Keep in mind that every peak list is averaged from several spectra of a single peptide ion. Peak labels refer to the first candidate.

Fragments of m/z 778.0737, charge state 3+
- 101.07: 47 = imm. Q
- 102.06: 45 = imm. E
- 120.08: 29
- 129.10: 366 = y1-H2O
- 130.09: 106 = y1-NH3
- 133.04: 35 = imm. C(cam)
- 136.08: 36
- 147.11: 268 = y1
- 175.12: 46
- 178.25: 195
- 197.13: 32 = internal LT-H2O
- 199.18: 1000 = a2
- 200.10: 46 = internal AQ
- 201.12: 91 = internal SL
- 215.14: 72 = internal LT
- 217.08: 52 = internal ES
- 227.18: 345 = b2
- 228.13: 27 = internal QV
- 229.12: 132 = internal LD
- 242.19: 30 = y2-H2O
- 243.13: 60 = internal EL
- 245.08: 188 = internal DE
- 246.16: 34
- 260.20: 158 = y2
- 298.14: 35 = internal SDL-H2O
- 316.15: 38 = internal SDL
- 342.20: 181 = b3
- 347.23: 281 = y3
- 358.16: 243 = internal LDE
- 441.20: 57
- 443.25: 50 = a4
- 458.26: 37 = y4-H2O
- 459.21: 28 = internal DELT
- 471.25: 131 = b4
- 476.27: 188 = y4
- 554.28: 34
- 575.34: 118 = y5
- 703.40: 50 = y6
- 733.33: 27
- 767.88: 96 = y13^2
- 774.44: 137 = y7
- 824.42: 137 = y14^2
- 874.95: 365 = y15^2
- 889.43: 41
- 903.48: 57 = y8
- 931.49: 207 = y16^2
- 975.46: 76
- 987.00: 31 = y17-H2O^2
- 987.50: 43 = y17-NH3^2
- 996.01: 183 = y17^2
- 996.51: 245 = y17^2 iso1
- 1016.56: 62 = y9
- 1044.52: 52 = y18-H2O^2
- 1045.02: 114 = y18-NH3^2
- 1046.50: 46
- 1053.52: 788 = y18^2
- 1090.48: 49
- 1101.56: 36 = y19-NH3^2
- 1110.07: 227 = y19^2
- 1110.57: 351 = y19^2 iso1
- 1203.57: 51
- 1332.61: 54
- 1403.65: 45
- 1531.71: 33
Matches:
1. ILDELTLC[+57.0215]RSDLEAQVESLK: very strong
Modifications: carbamidomethylation on C8
Formula: C99H170N26O36S
Bond coverage: 16 of 19
Source protein: Keratin, type I cuticular Ha3-I (KRT33A, O76009)
Order not fixed by the main ion series: C8-D11

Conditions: Derived from Homo sapiens. Fragmentation mode: HCD.